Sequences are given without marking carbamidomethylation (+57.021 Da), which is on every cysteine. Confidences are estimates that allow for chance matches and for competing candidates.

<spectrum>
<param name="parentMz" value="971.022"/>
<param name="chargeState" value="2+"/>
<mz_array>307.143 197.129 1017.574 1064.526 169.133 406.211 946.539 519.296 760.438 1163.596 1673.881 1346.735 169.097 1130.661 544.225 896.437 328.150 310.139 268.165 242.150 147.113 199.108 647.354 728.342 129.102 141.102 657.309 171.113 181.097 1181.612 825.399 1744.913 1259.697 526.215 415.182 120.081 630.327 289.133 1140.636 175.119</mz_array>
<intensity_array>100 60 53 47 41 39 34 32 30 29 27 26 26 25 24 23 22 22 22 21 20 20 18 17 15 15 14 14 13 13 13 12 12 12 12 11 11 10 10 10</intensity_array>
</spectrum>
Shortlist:
1. VPAPTESEIASVLQLVCK - confident, 99%
Modifications: only the fixed ones | Calculated monoisotopic mass: 1940.0289 Da | Share of listed intensity explained: 90% | Cleavages seen: 13 of 17 | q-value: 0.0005 | Source protein: Replication factor C subunit 3 (LOC118276101, A0A2H1VET7) | Position in protein: 184-201 | Species: Spodoptera frugiperda | Precursor neutral mass: 1940.029 Da | Residues whose order the peaks leave open: V1-P2, P4-E6, S11-V12
Explained peaks:
147.113,y1
307.143,y2
406.211,y3
519.296,y4
647.354,y5
760.438,y6
946.539,y8
1017.574,y9
1130.661,y10
1259.697,y11
1346.735,y12
1673.881,y15
1744.913,y16
197.129,b2
268.165,b3
1181.612,b12
129.102,y1-H2O
289.133,y2-H2O
630.327,y5-NH3
1064.526,b11-H2O
1163.596,b12-H2O
169.133,a2
141.102,internal PA-CO
169.097,internal PA
171.113,internal PT-CO
181.097,internal PT-H2O
199.108,internal PT
242.150,internal LQ
310.139,internal PTE-H2O
328.150,internal PTE
415.182,internal PTES
544.225,internal PTESE
657.309,internal PTESEI

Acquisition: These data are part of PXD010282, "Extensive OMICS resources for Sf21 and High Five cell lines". Species listed for the study: Spodoptera frugiperda and Trichoplusia ni. Conditions of this sample: strain: Sf21; material: cells; extract: tryptic peptides, high pH reversed-phase prefractionated; method: MaxQuant Andromeda peak list, HCD FTMS. Cleaved with trypsin. Fragment peaks have been charge-reduced to 1+ wherever their charge could be determined.